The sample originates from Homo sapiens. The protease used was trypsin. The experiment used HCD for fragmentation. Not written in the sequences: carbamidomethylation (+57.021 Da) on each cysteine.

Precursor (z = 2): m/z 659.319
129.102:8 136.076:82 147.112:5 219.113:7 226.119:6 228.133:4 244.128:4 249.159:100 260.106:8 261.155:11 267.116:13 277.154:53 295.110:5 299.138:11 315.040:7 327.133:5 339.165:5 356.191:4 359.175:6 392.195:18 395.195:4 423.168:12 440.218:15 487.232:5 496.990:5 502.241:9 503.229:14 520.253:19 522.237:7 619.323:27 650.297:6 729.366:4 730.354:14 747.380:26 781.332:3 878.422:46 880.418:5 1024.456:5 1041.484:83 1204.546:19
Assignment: IYYMQVQMNK
Conf.: 99%
Also possible: none close
Modified residues: none; Intensity explained: 93%; Protein's organism: Homo sapiens; Measured neutral mass: 1316.623 Da; Residues whose order the peaks leave open: none
Identified fragments:
129.102 8 y1-H2O
136.076 82 Imm-Y
147.112 5 y1
219.113 7 ?
226.119 6 ?
228.133 4 internal-QV
244.128 4 y2-NH3
249.159 100 a2
260.106 8 internal-MQ
261.155 11 y2
267.116 13 internal-YM-CO
277.154 53 b2
295.110 5 internal-YM
299.138 11 internal-YY-CO
315.040 7 ?
327.133 5 internal-YY
339.165 5 ?
356.191 4 internal-QVQ
359.175 6 internal-MQV
392.195 18 y3
395.195 4 ?
423.168 12 internal-YMQ
440.218 15 b3
487.232 5 internal-MQVQ
496.990 5 ?
502.241 9 y4-H2O
503.229 14 y4-NH3
520.253 19 y4
522.237 7 internal-YMQV
619.323 27 y5
650.297 6 ?
729.366 4 ?
730.354 14 y6-NH3
747.380 26 y6
781.332 3 ?
878.422 46 y7
880.418 5 ?
1024.456 5 y8-NH3
1041.484 83 y8
1204.546 19 y9